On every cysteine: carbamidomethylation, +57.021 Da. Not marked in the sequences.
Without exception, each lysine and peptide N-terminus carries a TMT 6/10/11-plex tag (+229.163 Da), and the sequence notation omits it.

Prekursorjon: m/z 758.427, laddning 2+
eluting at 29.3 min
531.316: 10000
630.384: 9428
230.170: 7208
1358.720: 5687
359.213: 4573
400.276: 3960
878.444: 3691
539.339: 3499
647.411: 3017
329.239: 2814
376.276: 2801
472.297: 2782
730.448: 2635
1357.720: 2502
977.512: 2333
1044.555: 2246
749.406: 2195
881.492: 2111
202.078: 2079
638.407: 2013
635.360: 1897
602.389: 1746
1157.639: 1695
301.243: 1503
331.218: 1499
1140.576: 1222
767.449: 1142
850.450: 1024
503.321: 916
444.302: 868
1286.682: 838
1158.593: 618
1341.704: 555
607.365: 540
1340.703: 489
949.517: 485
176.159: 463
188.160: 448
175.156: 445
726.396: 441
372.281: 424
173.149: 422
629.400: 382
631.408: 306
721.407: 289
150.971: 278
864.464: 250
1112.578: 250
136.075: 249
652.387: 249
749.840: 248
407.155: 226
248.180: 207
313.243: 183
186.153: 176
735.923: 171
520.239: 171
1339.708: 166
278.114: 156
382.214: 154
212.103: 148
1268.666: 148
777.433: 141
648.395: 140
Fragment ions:
y1 +K	376.276
y2 +Y	539.339
y3 +V	638.407
y4 +E	767.449
y5 +N	881.492
y6 +Y	1044.555
y7 +L	1157.639
b1 +E	359.213
b2 +L	472.297
b3 +Y	635.360
b4 +N	749.406
b5 +E	878.444
b6 +V	977.512
b7 +Y	1140.576
y5-NH3	864.464
a1	331.218
a2	444.302
a3	607.365
a4	721.407
a5	850.450
a6	949.517
a7	1112.578
internal YNE	407.155
internal LYNE	520.239
imm Y	136.075
whole tag	230.170
Proposed peptide: ELYNEVYK [high, 99%]
Modifications: only the fixed ones | Precursor neutral mass: 1514.839 Da | Stretches of unproven order: none

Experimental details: The sample comes from Chryseobacterium sp. P567. Cells lysed in 8 M urea/1% SDS with sonication, BCA quantified, reduced, alkylated, digested; peptides TMT-labelled, pooled, fractionated by high-pH C18 UPLC; fractions analysed on Orbitrap Exploris 480. Conditions of this sample: strain: WX1; material: cells; time: 24 h; medium: doxycycline degradation medium. Protease used: trypsin. MS2 spectra: HCD, acquired on Orbitrap Exploris 480.